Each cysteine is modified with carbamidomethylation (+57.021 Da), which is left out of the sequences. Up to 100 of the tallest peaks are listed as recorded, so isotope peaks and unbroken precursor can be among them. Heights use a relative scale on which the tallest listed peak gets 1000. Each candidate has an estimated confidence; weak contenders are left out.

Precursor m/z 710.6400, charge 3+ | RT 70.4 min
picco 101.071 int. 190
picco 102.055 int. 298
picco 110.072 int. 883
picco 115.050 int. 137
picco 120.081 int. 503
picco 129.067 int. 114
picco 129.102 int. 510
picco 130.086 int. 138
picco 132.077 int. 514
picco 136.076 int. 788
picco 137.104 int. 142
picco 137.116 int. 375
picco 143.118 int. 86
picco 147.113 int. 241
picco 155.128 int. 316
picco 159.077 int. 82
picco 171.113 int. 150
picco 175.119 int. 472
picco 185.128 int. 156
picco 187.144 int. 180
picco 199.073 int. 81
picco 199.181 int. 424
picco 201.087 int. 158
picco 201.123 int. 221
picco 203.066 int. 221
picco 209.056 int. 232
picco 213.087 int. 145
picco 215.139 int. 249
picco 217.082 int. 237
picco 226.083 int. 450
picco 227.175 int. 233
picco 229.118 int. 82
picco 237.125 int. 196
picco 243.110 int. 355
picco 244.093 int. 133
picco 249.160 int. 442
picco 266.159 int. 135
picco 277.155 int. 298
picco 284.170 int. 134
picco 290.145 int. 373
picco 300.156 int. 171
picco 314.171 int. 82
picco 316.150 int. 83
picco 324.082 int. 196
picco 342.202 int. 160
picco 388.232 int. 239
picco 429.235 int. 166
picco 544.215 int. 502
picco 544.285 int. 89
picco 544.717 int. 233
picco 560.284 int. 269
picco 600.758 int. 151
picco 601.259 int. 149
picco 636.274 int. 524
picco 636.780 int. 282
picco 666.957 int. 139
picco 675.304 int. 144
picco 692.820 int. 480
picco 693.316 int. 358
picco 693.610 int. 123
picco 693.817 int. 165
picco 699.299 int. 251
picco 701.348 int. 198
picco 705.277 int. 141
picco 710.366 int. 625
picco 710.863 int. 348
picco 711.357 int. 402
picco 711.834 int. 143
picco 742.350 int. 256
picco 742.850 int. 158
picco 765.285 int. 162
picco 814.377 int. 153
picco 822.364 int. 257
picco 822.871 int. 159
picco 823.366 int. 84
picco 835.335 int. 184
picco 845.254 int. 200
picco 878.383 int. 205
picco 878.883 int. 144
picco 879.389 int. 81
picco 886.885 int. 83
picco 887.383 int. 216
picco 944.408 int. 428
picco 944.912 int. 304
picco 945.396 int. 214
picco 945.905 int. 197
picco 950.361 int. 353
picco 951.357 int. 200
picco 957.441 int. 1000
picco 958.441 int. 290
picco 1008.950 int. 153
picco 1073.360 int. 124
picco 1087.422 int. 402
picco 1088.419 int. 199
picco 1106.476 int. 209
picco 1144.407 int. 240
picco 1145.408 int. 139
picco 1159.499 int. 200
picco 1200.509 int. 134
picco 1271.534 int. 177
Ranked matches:
1. NQDECVIALHDCN(+0.98)GDVNR - 95%
Modified residues: deamidation on N13
Monoisotopic mass: 2128.8902 Da
Protein match: Ubiquitin-associated protein 2-like (UBAP2L, Q14157)
Precursor neutral mass: 2128.898 Da
Stretches of unproven order: N1-Q2, G14-D15, V16-N17
Ions assigned: immonium H (110.072) | y11^2 (636.274) | y9^2 (544.215) | y12^2 (692.820) | y1 (175.119) | b2-NH3 (226.083) | y16^2 (944.408) | y9 (1087.422) | y12^2 iso1 (693.316) | b2 (243.110) | y8 (950.361) | y16^2 iso1 (944.912) | immonium E (102.055) | y11^2 iso1 (636.780) | y5 (560.284) | y14^2 (822.364) | y13^2 (742.350) | y3 (388.232) | y9^2 iso1 (544.717) | y15-NH3^2 (878.383) | y8 iso1 (951.357) | y9 iso1 (1088.419) | immonium Q (101.071) | y7 (835.335) | y11 (1271.534) | y12^2 iso2 (693.817) | y14^2 iso1 (822.871) | y13^2 iso1 (742.850) | y10^2 (600.758) | y10^2 iso1 (601.259) | y6 (675.304) | y15-NH3^2 iso1 (878.883) | y10 (1200.509) | y14^2 iso2 (823.366) | y15^2 (886.885) | y15-NH3^2 iso2 (879.389)

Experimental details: Source species: Homo sapiens. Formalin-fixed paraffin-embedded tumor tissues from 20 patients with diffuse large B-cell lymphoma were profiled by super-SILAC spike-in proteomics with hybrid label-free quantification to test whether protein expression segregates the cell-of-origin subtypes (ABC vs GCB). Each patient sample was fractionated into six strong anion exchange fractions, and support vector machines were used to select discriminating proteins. Experimental condition: material: formalin-fixed paraffin-embedded tumor tissue; clinical group: diffuse large B-cell lymphoma; mixed: patient tumor and super-SILAC cell line standard; extract: tryptic peptides, strong anion exchange fractionation. The protease here was trypsin. The experiment used HCD for fragmentation.